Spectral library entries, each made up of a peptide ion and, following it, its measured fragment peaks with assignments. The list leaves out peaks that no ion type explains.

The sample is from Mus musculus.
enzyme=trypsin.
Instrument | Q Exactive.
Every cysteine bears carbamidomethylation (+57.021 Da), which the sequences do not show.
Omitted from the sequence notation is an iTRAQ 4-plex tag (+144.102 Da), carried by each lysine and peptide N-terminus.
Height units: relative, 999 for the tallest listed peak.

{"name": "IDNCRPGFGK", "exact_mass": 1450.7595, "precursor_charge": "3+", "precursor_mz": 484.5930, "peak_list": {"649.380": [999, "y5"],"145.108": [795, "whole tag"],"540.281": [739, "y8++"],"291.215": [723, "y1"],"597.794": [648, "y9++"],"348.236": [461, "y2"],"552.327": [342, "y4"],"495.307": [227, "y3"],"373.220": [210, "b2"],"487.263": [178, "b3"],"258.193": [163, "b1"],"402.201": [138, "b5++"],"230.198": [112, "a1"],"120.081": [104, "Imm-F"]}}
How sure: very high, 99%

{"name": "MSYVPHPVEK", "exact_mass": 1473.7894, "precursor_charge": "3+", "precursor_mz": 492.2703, "peak_list": {"526.245": [999, "b3"],"625.314": [997, "b4"],"616.379": [892, "y4"],"420.258": [697, "y2"],"291.215": [606, "y1"],"519.326": [459, "y3"],"110.071": [389, "Imm-H"],"402.247": [308, "y2-H2O"],"169.134": [307, "int(VP-CO)"],"498.251": [301, "a3"],"597.319": [217, "a4"],"235.119": [194, "int(PH)"],"207.124": [183, "int(PH-CO)"],"145.109": [171, "whole tag"],"308.693": [157, "y4++"],"508.235": [136, "b3-H2O"],"363.182": [111, "b2"],"136.076": [107, "Imm-Y"],"197.129": [97, "int(VP)"],"276.150": [79, "b1"],"850.493": [49, "y6"]}}
How sure: very high, 99%

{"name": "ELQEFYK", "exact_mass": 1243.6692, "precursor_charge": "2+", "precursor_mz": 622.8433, "peak_list": {"291.215": [999, "y1"],"454.278": [768, "y2"],"274.152": [699, "b1"],"601.347": [604, "y3"],"145.108": [594, "whole tag"],"730.390": [420, "y4"],"644.338": [411, "b4"],"712.379": [392, "y4-H2O"],"971.533": [387, "y6"],"246.156": [386, "a1"],"515.295": [330, "b3"],"387.236": [327, "b2"],"136.076": [276, "Imm-Y"],"841.423": [272, "y5-NH3"],"858.449": [229, "y5"],"120.081": [163, "Imm-F"],"791.407": [162, "b5"],"487.301": [121, "a3"],"614.333": [114, "precursor-NH3++"],"613.841": [98, "precursor-H2O++"],"258.108": [88, "int(QE)"]}}
How sure: very high, 99%